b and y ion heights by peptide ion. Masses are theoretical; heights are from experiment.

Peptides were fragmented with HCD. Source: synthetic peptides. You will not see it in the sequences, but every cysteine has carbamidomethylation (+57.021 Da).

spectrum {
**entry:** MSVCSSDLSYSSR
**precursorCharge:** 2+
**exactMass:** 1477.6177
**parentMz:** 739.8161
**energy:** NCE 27
MZ|Abundance|label
175.119|2.7|y(1)
219.080|22.4|b(2)
262.151|4.8|y(2)
318.148|9.6|b(3)
349.183|13.9|y(3)
478.179|6.7|b(4)
512.246|14.5|y(4)
565.211|1.6|b(5)
581.246|24.6|y(10)++
599.278|34.2|y(5)
630.780|13.0|y(11)++
674.296|2.1|y(12)++
712.362|25.9|y(6)
767.270|3.4|b(7)
827.389|21.8|y(7)
880.354|0.9|b(8)
914.421|43.3|y(8)
967.386|0.6|b(9)
1001.453|97.1|y(9)
1161.484|100.0|y(10)
1260.552|18.1|y(11)
1347.584|11.9|y(12)
}

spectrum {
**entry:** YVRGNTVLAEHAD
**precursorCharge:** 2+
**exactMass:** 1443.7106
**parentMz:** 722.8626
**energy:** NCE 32
MZ|Abundance|label
342.141|43.4|y(3)
452.256|9.2|b(8)++
471.183|7.2|y(4)
542.221|10.5|y(5)
620.825|54.0|b(11)++
656.344|43.7|b(12)++
790.421|8.8|b(7)
903.505|24.2|b(8)
974.542|21.7|b(9)
1103.584|100.0|b(10)
}

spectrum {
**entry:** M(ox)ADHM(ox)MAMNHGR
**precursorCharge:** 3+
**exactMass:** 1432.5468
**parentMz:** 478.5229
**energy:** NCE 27
MZ|Abundance|label
175.119|24.4|y(1)
185.103|26.4|y(3)++
219.080|25.6|b(2)
232.140|55.1|y(2)
242.125|26.0|y(4)++
307.645|21.7|y(5)++
309.604|25.5|b(5)++
334.107|13.3|b(3)
343.164|14.0|y(6)++
369.199|61.0|y(3)
375.124|19.1|b(6)++
408.684|13.2|y(7)++
410.643|30.2|b(7)++
471.166|17.7|b(4)
482.202|18.0|y(8)++
483.242|100.0|y(4)
550.731|49.1|y(9)++
608.244|51.2|y(10)++
614.283|64.1|y(5)
618.201|19.3|b(5)
643.763|35.0|y(11)++
685.320|30.9|y(6)
749.242|24.5|b(6)
816.360|14.6|y(7)
820.279|16.3|b(7)
}

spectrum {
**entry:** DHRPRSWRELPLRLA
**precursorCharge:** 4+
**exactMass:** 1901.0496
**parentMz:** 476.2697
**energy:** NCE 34
MZ|Abundance|label
203.139|20.5|y(2)
205.101|8.3|b(3)++
253.093|20.5|b(2)
285.192|46.3|y(5)++
331.678|3.9|b(5)++
341.734|4.8|y(6)++
359.240|16.1|y(3)
364.525|12.8|b(8)+++
385.233|3.9|y(9)+++
406.255|15.3|y(7)++
407.539|21.5|b(9)+++
445.234|38.4|b(10)+++
484.306|5.8|y(8)++
498.628|64.4|y(12)+++
515.280|17.9|b(12)+++
550.662|15.7|y(13)+++
567.313|6.0|b(13)+++
569.377|100.0|y(5)
577.346|19.7|y(9)++
620.862|17.0|y(10)++
682.461|14.3|y(6)
811.504|10.3|y(7)
}

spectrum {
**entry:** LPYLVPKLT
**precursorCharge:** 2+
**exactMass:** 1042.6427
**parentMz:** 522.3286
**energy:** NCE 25
MZ|Abundance|label
120.066|1.5|y(1)
211.144|14.3|b(2)
233.150|5.7|y(2)
361.245|0.9|y(3)
374.207|14.6|b(3)
406.257|4.4|b(7)++
417.260|5.7|y(7)++
458.297|33.7|y(4)
462.799|8.0|b(8)++
465.787|100.0|y(8)++
487.292|7.5|b(4)
557.366|20.4|y(5)
586.360|12.5|b(5)
670.450|16.4|y(6)
683.413|0.6|b(6)
811.508|5.2|b(7)
833.513|25.2|y(7)
924.592|1.1|b(8)
930.566|5.4|y(8)
}

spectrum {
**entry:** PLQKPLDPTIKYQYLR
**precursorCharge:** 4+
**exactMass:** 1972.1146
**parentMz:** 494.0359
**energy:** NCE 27
MZ|Abundance|label
175.119|3.7|y(1)
211.144|14.4|b(2)
282.679|1.1|b(5)++
288.203|1.6|y(2)
339.203|5.7|b(3)
371.698|4.0|y(5)++
394.561|23.3|y(9)+++
396.734|43.7|b(7)++
432.903|1.2|y(10)+++
435.745|4.2|y(6)++
445.261|1.2|b(8)++
451.266|9.4|y(3)
465.606|1.7|b(12)+++
467.298|4.1|b(4)
492.287|6.4|y(7)++
495.785|3.4|b(9)++
502.949|8.4|y(12)+++
542.811|9.4|y(8)++
545.647|5.1|y(13)+++
552.327|2.3|b(10)++
579.325|8.3|y(4)
588.333|9.0|y(14)+++
591.338|100.0|y(9)++
626.028|19.8|y(15)+++
648.851|13.0|y(10)++
677.434|1.9|b(6)
705.393|3.5|y(11)++
742.388|13.4|y(5)
753.919|29.3|y(12)++
792.461|6.1|b(7)
817.967|5.1|y(13)++
870.483|4.7|y(6)
983.567|2.5|y(7)
990.562|1.6|b(9)
1084.615|1.3|y(8)
1103.646|0.9|b(10)
1181.668|0.8|y(9)
}